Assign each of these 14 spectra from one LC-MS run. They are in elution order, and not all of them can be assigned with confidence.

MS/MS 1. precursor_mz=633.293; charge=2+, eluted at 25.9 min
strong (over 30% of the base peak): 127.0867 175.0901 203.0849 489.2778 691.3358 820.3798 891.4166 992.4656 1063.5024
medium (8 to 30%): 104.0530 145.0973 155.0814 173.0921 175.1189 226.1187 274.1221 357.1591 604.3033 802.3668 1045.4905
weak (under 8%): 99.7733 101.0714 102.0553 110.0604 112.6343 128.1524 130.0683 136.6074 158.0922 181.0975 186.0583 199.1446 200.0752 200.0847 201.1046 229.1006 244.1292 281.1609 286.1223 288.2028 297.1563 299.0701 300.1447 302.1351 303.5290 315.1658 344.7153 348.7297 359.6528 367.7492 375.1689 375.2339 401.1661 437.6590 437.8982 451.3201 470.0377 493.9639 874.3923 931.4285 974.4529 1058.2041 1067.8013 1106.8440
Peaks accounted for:
175.1189,y1+ +R
288.2028,y2+ +L
375.2339,y3+ +S
489.2778,y4+ +N
604.3033,y5+ +D
691.3358,y6+ +S
820.3798,y7+ +E
891.4166,y8+ +A
992.4656,y9+ +T
1063.5024,y10+ +A
203.0849,b2+ +AM
274.1221,b3+ +A
375.1689,b4+ +T
158.0922,y1-NH3+
802.3668,y7-H2O+
874.3923,y8-NH3+
974.4529,y9-H2O+
1045.4905,y10-H2O+
357.1591,b4-H2O+
175.0901,a2+
145.0973,internal AT-CO
155.0814,internal AT-H2O
173.0921,internal AT
226.1187,internal ATA-H2O
244.1292,internal ATA
297.1563,internal NSL-H2O
302.1351,internal TAE
315.1658,internal NSL
102.0553,E immonium
104.0530,M immonium
Assignment: AMATAESDNSLR
Estimated confidence: 99%
Monoisotopic mass: 1264.5718 Da; Share of listed intensity explained: 83%; Stretches of unproven order: A1-M2

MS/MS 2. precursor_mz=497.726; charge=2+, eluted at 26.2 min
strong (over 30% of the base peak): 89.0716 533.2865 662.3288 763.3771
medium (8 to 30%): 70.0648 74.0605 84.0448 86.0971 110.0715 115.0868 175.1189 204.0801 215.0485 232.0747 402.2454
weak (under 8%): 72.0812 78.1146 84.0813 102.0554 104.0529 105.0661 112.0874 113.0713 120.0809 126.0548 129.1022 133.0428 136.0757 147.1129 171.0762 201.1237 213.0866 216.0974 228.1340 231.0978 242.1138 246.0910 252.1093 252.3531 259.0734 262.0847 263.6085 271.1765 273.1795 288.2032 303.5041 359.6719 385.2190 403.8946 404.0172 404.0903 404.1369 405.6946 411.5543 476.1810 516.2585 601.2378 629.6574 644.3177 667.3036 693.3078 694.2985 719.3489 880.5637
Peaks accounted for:
175.1189,y1+ +R
288.2032,y2+ +I
402.2454,y3+ +N
533.2865,y4+ +M
662.3288,y5+ +E
763.3771,y6+ +T
232.0747,b2+ +AC(+57.02)
271.1765,y2-NH3+
385.2190,y3-NH3+
516.2585,y4-NH3+
644.3177,y5-H2O+
204.0801,a2+
213.0866,internal TE-H2O
228.1340,internal NI
231.0978,internal TE
246.0910,internal MN
262.0847,internal C(+57.02)T
476.1810,internal TEMN
74.0605,T immonium
84.0448,E-H2O immonium
86.0971,L/I immonium
102.0554,E immonium
104.0529,M immonium
112.0874,R-NH3 immonium
133.0428,C(cam) immonium
Assignment: AC(+57.02)TEMNIR
Estimated confidence: 99%
Monoisotopic mass: 993.4372 Da; Share of listed intensity explained: 62%; Stretches of unproven order: A1-C2

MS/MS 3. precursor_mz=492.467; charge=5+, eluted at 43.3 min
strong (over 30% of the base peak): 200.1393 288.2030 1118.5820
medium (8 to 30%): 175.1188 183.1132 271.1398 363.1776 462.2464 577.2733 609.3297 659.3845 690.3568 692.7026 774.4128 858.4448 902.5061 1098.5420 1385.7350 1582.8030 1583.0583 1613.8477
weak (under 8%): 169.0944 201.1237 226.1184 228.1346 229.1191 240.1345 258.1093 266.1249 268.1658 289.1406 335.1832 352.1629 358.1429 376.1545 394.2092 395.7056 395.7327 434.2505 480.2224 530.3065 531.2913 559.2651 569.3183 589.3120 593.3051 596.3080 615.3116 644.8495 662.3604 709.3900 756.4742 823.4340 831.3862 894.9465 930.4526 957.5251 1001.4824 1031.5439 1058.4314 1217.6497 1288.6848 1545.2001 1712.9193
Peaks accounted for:
175.1188,y1+ +R
288.2030,y2+ +L
531.2913,y4+ +QD
659.3845,y5+ +K
774.4128,y6+ +D
902.5061,y7+ +K
1031.5439,y8+ +E
1118.5820,y9+ +S
1217.6497,y10+ +V
1288.6848,y11+ +A
644.8495,y11++
1385.7350,y12+ +P
1613.8477,y14+ +DL
1712.9193,y15+ +V
271.1398,b3+ +GVN
609.3297,b7+
662.3604,b14-NH3++
200.1393,internal NL-CO
201.1237,internal DL-CO
226.1184,internal PGA
228.1346,internal NL
229.1191,internal DL
266.1249,internal GAH
268.1658,internal LPG
352.1629,internal HVD
363.1776,internal PGAH
462.2464,internal PGAHV
577.2733,internal PGAHVD
Assignment: GVNLPGAHVDLPAVSEKDKQDLR
Estimated confidence: 99%
Monoisotopic mass: 2457.2976 Da; Share of listed intensity explained: 66%; Stretches of unproven order: G1-N3, L4-A7, D10-L11, Q20-D21

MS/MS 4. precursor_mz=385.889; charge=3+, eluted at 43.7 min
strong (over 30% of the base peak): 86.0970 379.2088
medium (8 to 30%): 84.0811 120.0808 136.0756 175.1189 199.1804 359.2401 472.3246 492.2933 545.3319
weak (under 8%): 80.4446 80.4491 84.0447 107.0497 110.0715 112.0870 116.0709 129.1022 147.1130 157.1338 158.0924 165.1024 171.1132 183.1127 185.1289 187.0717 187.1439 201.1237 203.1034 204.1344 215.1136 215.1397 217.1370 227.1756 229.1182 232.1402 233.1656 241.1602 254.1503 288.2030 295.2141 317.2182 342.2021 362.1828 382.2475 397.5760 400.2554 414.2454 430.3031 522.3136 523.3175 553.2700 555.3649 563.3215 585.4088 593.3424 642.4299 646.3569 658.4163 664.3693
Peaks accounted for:
175.1189,y1+ +R
232.1402,y2+ +G
379.2088,y3+ +F
492.2933,y4+ +L
593.3424,y5+ +T
400.2554,b4+
563.3215,b5+ +Y
664.3693,b6+ +T
158.0924,y1-NH3+
215.1136,y2-NH3+
362.1828,y3-NH3+
183.1127,b2-NH3+
295.2141,b3-H2O+
382.2475,b4-H2O+
646.3569,b6-H2O+
157.1338,internal AI-CO
185.1289,internal AI
187.1439,internal TL-CO
201.1237,internal IS
215.1397,internal TL
84.0811,K-NH3 immonium
86.0970,L/I immonium
112.0870,R-NH3 immonium
120.0808,F immonium
136.0756,Y immonium
Assignment: KAISYTLFGR
Estimated confidence: 99%
Monoisotopic mass: 1154.6448 Da; Share of listed intensity explained: 64%; Stretches of unproven order: K1-S4

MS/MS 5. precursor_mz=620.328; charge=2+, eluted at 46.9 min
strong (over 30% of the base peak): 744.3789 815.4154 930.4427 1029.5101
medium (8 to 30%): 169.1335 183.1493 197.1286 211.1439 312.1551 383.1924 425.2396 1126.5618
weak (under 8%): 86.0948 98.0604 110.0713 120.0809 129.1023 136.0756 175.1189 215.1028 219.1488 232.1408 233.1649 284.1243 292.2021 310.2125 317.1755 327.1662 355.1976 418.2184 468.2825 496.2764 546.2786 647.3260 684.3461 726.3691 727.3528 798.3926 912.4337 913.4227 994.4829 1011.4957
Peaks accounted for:
175.1189,y1+ +R
232.1408,y2+ +G
418.2184,y3+ +W
546.2786,y5+ +GA
647.3260,y6+ +T
744.3789,y7+ +P
815.4154,y8+ +A
930.4427,y9+ +D
1029.5101,y10+ +V
1126.5618,y11+ +P
211.1439,b2+ +LP
310.2125,b3+ +V
425.2396,b4+ +D
496.2764,b5+ +A
726.3691,y7-H2O+
727.3528,y7-NH3+
798.3926,y8-NH3+
912.4337,y9-H2O+
913.4227,y9-NH3+
1011.4957,y10-H2O+
292.2021,b3-H2O+
183.1493,a2+
468.2825,a5+
169.1335,internal PV-CO
197.1286,internal PV
215.1028,internal VD
284.1243,internal DAP
312.1551,internal PVD
327.1662,internal APTG
383.1924,internal PVDA
86.0948,L/I immonium
Assignment: LPVDAPTGAWGR
Estimated confidence: 99%
Monoisotopic mass: 1238.6408 Da; Share of listed intensity explained: 95%; Stretches of unproven order: G8-A9

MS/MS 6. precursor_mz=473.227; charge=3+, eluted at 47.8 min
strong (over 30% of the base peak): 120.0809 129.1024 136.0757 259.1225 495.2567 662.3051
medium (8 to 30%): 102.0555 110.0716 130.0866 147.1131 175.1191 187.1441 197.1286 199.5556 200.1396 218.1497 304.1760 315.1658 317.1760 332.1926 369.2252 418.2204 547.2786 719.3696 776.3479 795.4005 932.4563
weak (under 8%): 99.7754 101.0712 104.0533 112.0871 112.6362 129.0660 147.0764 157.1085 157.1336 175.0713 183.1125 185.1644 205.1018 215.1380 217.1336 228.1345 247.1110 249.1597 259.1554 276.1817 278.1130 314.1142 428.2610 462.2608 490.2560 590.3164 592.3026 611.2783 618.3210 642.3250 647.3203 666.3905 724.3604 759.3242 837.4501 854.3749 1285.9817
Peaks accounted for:
147.1131,y1+ +K
218.1497,y2+ +A
332.1926,y3+ +N
495.2567,y4+ +Y
642.3250,y5+ +F
304.1760,b2+ +RF
490.2560,b3+ +W
547.2786,b4+ +G
662.3051,b5+ +D
776.3479,b6+ +N
129.1024,y1-H2O+
130.0866,y1-NH3+
200.1396,y2-H2O+
315.1658,y3-NH3+
854.3749,y7-NH3+
759.3242,b6-NH3+
276.1817,a2+
462.2608,a3+
278.1130,internal YN
112.0871,R-NH3 immonium
120.0809,F immonium
136.0757,Y immonium
Assignment: RFWGDNFYNAK
Estimated confidence: 99%
Monoisotopic mass: 1416.6575 Da; Share of listed intensity explained: 58%; Stretches of unproven order: R1-F2

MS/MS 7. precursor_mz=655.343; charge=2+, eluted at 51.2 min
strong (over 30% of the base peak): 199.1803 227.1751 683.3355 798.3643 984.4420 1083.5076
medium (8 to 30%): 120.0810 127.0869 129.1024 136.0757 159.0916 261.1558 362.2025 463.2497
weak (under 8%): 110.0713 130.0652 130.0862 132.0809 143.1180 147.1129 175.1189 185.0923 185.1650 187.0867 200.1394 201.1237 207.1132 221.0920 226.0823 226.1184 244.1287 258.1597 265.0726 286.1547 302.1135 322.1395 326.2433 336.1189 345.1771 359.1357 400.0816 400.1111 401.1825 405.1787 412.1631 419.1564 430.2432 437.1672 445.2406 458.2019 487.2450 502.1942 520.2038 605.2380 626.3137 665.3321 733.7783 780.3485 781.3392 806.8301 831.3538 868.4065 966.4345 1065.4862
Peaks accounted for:
147.1129,y1+ +K
261.1558,y2+ +N
362.2025,y3+ +T
463.2497,y4+ +T
626.3137,y5+ +Y
683.3355,y6+ +G
798.3643,y7+ +D
984.4420,y8+ +W
1083.5076,y9+ +V
227.1751,b2+ +LI
326.2433,b3+ +V
129.1024,y1-H2O+
130.0862,y1-NH3+
244.1287,y2-NH3+
345.1771,y3-NH3+
445.2406,y4-H2O+
780.3485,y7-H2O+
781.3392,y7-NH3+
966.4345,y8-H2O+
199.1803,a2+
221.0920,internal GY
258.1597,internal VW-CO
286.1547,internal VW
302.1135,internal WD
322.1395,internal GYT
336.1189,internal DGY
359.1357,internal WDG
401.1825,internal VWD
437.1672,internal DGYT
458.2019,internal VWDG
136.0757,Y immonium
159.0916,W immonium
Assignment: LIVWDGYTTNK
Estimated confidence: 99%
Monoisotopic mass: 1308.6714 Da; Share of listed intensity explained: 85%; Stretches of unproven order: none

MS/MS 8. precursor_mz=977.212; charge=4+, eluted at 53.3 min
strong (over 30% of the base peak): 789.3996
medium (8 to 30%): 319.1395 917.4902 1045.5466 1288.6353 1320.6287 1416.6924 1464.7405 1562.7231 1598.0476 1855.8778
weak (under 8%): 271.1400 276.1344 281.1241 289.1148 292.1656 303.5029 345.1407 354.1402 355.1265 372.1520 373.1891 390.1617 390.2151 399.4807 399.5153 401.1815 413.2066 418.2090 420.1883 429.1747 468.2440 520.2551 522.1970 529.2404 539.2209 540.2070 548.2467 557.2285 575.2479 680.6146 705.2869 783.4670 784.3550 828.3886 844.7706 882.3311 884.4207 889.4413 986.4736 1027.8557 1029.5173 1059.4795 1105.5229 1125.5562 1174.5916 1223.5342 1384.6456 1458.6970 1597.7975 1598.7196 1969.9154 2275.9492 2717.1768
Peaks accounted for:
789.3996,y6+
917.4902,y7+ +K
1045.5466,y8+ +Q
1174.5916,y9+ +E
1288.6353,y10+ +N
1416.6924,y11+ +Q
1855.8778,y14+ +YYL
289.1148,b3+ +SSN
390.1617,b4+ +T
575.2479,b6+ +GQ
1598.7196,b15+
372.1520,b4-H2O+
429.1747,b5-H2O+
557.2285,b6-H2O+
705.2869,b7-NH3+
271.1400,internal GNV
276.1344,internal QF
319.1395,internal FGN
354.1402,internal THD
418.2090,internal FGNV
Assignment: SSNTGQFGNVFQTTEVTHDYYLQNEQKPNQFQR
Estimated confidence: 90%
Monoisotopic mass: 3904.8041 Da; Share of listed intensity explained: 58%; Stretches of unproven order: S1-N3, G5-Q6, F7-E15, V16-D19, Y20-L22, P28-R33

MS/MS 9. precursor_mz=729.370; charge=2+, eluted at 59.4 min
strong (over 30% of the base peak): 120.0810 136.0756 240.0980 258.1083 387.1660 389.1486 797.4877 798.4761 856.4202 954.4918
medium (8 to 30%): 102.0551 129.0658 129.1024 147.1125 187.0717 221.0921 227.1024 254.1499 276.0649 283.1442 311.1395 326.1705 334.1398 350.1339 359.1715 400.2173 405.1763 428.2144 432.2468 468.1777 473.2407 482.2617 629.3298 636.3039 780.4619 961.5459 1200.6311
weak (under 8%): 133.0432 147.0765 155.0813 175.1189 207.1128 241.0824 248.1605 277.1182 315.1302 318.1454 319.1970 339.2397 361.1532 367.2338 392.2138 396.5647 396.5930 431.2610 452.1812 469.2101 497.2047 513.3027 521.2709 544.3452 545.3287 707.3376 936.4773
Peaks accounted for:
147.1125,y1+ +K
248.1605,y2+ +T
319.1970,y3+ +A
482.2617,y4+ +Y
629.3298,y5+ +F
954.4918,y8+ +PEV
1200.6311,y10+ +FV
258.1083,b2+ +EQ
405.1763,b3+ +F
129.1024,y1-H2O+
936.4773,y8-H2O+
240.0980,b2-H2O+
241.0824,b2-NH3+
387.1660,b3-H2O+
102.0551,a1+
227.1024,internal PE
283.1442,internal FY-CO
311.1395,internal FY
326.1705,internal VPE
473.2407,internal FVPE
636.3039,internal PEVFY
707.3376,internal PEVFYA
120.0810,F immonium
136.0756,Y immonium
Assignment: EQFVPEVFYATK
Estimated confidence: 99%
Monoisotopic mass: 1456.7238 Da; Share of listed intensity explained: 50%; Stretches of unproven order: E1-Q2, P5-V7

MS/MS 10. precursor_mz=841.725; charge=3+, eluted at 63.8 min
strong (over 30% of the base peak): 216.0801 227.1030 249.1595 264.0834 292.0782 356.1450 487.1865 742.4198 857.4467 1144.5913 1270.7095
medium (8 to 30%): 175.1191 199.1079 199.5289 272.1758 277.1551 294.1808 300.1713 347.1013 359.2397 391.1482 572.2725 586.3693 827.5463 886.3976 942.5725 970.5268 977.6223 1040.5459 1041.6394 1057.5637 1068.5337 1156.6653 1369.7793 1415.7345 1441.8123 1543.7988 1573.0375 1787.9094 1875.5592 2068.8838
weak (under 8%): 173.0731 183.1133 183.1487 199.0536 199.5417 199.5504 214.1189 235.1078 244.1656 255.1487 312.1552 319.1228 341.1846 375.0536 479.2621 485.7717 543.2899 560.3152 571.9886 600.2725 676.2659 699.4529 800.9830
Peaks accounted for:
175.1191,y1+ +R
359.2397,y3+ +AL
586.3693,y5+ +NL
699.4529,y6+ +I
827.5463,y7+ +K
942.5725,y8+ +D
1041.6394,y9+ +V
1156.6653,y10+ +D
1270.7095,y11+ +N
1369.7793,y12+ +V
292.0782,b2+ +C(+57.02)M
391.1482,b3+ +V
264.0834,a2+
347.1013,internal GEC(+57.02)
Assignment: C(+57.02)MVGEC(+57.02)WC(+57.02)AVNDVDKINLALR
Estimated confidence: 99%
Monoisotopic mass: 2522.1538 Da; Share of listed intensity explained: 30%; Stretches of unproven order: C1-M2, G4-A9, N17-L18, A19-L20

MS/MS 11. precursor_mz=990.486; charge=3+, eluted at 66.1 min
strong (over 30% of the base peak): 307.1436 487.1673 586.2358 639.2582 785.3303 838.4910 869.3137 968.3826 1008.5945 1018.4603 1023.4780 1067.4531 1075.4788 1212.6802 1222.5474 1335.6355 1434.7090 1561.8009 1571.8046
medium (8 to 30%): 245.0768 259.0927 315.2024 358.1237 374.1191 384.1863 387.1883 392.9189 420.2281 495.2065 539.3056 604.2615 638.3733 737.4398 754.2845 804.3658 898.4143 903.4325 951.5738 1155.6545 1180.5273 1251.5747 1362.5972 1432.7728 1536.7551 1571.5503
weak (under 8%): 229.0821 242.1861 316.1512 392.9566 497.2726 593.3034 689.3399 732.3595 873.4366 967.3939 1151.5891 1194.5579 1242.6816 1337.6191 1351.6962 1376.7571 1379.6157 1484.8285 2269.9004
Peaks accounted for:
539.3056,y4+
638.3733,y5+ +V
737.4398,y6+ +V
838.4910,y7+ +T
951.5738,y8+ +L
1008.5945,y9+ +G
1155.6545,y10+ +F
1212.6802,y11+ +G
1432.7728,y13+ +GY
1561.8009,y14+ +E
387.1883,b4+
732.3595,b7-H2O+
Assignment: ALSDLSYSDNENVEGYGFGLTVVNHIR
Estimated confidence: 90%
Monoisotopic mass: 2968.4203 Da; Share of listed intensity explained: 19%; Stretches of unproven order: A1-D4, L5-V13, G15-Y16, N24-R27

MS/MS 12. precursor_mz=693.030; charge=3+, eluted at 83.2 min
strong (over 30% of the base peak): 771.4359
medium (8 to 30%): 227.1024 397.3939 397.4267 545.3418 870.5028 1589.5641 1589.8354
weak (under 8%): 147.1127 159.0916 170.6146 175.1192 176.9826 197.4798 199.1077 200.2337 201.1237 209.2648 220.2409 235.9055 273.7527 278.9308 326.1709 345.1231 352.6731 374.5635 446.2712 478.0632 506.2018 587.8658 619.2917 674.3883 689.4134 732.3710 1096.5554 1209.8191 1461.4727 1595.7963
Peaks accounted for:
175.1192,y1+ +R
446.2712,y4+ +SLA
545.3418,y5+ +V
674.3883,y6+ +E
771.4359,y7+ +P
870.5028,y8+ +V
506.2018,b4+
619.2917,b5+ +L
732.3710,b6+ +I
199.1077,internal PE-CO
201.1237,internal SL
227.1024,internal PE
326.1709,internal VPE
159.0916,W immonium
Assignment: WGFDLINM(+15.99)TLVPEVSLAR
Estimated confidence: 99%
Monoisotopic mass: 2076.0714 Da; Share of listed intensity explained: 60%; Stretches of unproven order: W1-D4, N7-L10, S15-A17

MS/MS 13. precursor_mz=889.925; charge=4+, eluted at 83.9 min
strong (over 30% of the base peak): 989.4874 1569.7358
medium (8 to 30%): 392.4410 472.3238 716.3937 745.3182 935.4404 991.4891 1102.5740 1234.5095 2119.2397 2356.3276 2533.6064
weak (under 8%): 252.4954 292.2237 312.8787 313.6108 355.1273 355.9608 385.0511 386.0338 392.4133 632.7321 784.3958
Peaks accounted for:
472.3238,y4+
716.3937,y6+ +ED
989.4874,y9+ +GTD
1102.5740,y10+ +L
784.3958,y15++
991.4891,y18++ +LWD
1234.5095,b11+
1569.7358,y28-H2O++
745.3182,b7-H2O+
Assignment: SVVDM(+15.99)SQVEQDVEILWDAGEAHLGTDEDAIIR
Estimated confidence: 60%

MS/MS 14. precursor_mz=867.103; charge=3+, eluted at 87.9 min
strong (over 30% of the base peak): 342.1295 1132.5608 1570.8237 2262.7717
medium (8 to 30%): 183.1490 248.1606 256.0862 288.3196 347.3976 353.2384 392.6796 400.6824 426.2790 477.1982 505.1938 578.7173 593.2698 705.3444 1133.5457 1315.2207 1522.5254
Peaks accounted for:
248.1606,y2+ +TK
593.2698,y5+ +C(+57.02)GQ
1132.5608,y10+
342.1295,b3+ +(-17.03)-QTE
505.1938,b4+ +Y
477.1982,a4+
Assignment: (-17.03)-QTEYLPPLSINDLPLSLEC(+57.02)GQTK
Estimated confidence: 60%

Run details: Material from Schistosoma mansoni was analysed. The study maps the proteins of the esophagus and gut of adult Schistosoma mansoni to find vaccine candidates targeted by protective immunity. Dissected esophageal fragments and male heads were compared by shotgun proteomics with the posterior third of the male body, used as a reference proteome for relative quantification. Experimental condition: material: esophageal fragment; time: adult, 45 days after mouse infection. Peptides were produced with trypsin as the protease.